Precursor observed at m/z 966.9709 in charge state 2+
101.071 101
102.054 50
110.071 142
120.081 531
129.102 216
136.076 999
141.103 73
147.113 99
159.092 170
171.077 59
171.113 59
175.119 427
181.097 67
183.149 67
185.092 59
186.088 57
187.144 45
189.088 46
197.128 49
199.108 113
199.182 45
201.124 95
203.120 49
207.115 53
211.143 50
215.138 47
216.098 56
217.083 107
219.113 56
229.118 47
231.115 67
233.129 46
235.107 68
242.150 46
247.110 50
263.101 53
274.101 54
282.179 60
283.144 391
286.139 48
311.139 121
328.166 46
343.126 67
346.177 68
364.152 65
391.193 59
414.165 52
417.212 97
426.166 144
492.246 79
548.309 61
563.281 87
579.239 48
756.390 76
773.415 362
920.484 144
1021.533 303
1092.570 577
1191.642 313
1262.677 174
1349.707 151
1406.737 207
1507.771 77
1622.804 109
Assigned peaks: 120.081 is imm(F), 136.076 is imm(Y), 171.113 is internal AV, 175.119 is y1, 183.149 is internal PL-CO, 189.088 is internal DT-CO, 211.143 is internal PL, 216.098 is internal GSA, 217.083 is internal DT, 235.107 is internal FD-CO, 242.150 is internal AVA, 263.101 is internal FD, 274.101 is internal DTG, 282.179 is internal PLA, 283.144 is a2, 311.139 is b2, 328.166 is internal TFP-H2O, 346.177 is internal TFP, 364.152 is internal FDT, 391.193 is y3, 417.212 is internal ATFP, 426.166 is b3, 492.246 is y4, 563.281 is y5, 756.390 is y7-NH3, 773.415 is y7, 920.484 is y8, 1021.533 is y9, 1092.570 is y10, 1191.642 is y11, 1262.677 is y12, 1349.707 is y13, 1406.737 is y14, 1507.771 is y15, 1622.804 is y16
Candidate sequences:
#1 YFDTGSAVATFPLATTDR [almost certain]
Elemental formula: C87H129N21O29
Calculated monoisotopic mass: 1931.9265 Da
Share of listed intensity explained: 75%
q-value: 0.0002

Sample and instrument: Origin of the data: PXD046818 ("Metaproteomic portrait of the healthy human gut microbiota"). Sample conditions: organism: human gut metagenome; material: feces; clinical group: healthy. Proteins were digested with trypsin. Fragmentation by HCD; spectra measured on orbitrap.